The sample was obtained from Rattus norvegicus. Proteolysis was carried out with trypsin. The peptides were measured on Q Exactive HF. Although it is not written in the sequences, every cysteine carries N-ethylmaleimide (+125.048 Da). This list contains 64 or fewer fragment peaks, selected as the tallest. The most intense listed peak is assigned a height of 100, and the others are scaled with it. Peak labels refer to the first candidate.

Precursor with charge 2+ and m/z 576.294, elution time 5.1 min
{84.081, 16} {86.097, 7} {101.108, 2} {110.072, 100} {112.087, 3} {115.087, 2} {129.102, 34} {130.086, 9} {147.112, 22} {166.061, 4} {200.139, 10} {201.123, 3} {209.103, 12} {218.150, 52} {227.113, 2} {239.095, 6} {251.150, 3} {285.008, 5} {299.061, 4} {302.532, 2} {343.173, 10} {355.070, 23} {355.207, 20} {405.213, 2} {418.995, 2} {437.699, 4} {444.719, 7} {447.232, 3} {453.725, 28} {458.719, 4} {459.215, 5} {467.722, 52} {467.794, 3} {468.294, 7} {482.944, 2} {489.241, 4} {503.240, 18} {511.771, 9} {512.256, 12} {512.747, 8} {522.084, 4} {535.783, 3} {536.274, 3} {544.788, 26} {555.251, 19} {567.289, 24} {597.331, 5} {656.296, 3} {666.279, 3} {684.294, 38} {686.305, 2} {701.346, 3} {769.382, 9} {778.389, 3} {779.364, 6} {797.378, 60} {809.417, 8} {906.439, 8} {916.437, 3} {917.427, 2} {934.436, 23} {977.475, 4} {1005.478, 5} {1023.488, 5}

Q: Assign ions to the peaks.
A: 147.112 y1 +K; 218.150 y2 +A; 355.207 y3 +H; 468.294 y4 +I; 597.331 y5 +E; 809.417 y7 +PD; 405.213 y7++; 511.771 y9++ +GR; 343.173 b3 +EGR; 555.251 b5 +PD; 684.294 b6 +E; 797.378 b7 +I; 934.436 b8 +H; 467.722 b8++; 1005.478 b9 +A; 503.240 b9++; 129.102 y1-H2O; 130.086 y1-NH3; 200.139 y2-H2O; 201.123 y2-NH3; 666.279 b6-H2O; 779.364 b7-H2O; 458.719 b8-H2O++; 656.296 a6; 769.382 a7; 906.439 a8; 977.475 a9; 567.289 precursor-H2O++; 209.103 internal-HA; 251.150 internal-IH; 84.081 immonium K-NH3; 86.097 immonium L/I; 101.108 immonium K; 110.072 immonium H; 112.087 immonium R-NH3

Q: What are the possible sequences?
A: EGRPDEIHAK
Est. probability: 0.99
Other candidates: n/a

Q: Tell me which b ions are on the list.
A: b3, b5, b6, b7, b8 and b9.

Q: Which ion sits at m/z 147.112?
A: The ion observed at m/z 147.112 is y1. It represents the last residue (K), charge 1+.